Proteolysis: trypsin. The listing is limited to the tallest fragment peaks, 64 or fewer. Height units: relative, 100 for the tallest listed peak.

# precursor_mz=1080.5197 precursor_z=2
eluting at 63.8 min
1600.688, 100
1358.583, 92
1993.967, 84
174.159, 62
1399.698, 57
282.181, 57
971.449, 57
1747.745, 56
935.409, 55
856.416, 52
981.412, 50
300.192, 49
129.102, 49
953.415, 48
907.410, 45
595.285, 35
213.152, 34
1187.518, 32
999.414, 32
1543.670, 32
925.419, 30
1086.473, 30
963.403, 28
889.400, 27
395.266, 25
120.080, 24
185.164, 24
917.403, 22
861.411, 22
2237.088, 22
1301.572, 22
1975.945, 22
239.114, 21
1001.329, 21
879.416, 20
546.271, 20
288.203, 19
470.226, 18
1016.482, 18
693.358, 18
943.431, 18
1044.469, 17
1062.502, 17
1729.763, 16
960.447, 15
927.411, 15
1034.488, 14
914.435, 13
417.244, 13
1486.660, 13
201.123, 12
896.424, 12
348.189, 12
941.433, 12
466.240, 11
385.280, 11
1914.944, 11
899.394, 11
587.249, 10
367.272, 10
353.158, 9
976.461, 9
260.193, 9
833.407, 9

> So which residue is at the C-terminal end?
R = arginine.

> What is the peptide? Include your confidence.
LVSIFGGQGNTDDYFEELR
ID confidence: very high, 99%
Could also be: none

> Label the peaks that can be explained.
1600.688 -> y14 | 1358.583 -> y11 | 282.181 -> b3-H2O | 971.449 -> y7 | 1747.745 -> y15 | 856.416 -> y6 | 300.192 -> b3 | 1187.518 -> y9 | 1543.670 -> y13 | 1086.473 -> y8 | 395.266 -> b4-H2O | 120.080 -> Imm-F | 185.164 -> a2 | 1301.572 -> y10 | 288.203 -> y2 | 693.358 -> y5 | 1729.763 -> y15-H2O | 417.244 -> y3 | 1486.660 -> y12 | 348.189 -> int SIF

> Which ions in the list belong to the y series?
y2, y3, y5, y6, y7, y8, y9, y10, y11, y12, y13, y14 and y15.

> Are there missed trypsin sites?
No.

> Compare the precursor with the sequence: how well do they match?
The computed m/z is 1080.5158; the error is therefore +3.6 ppm.

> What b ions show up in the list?
b3.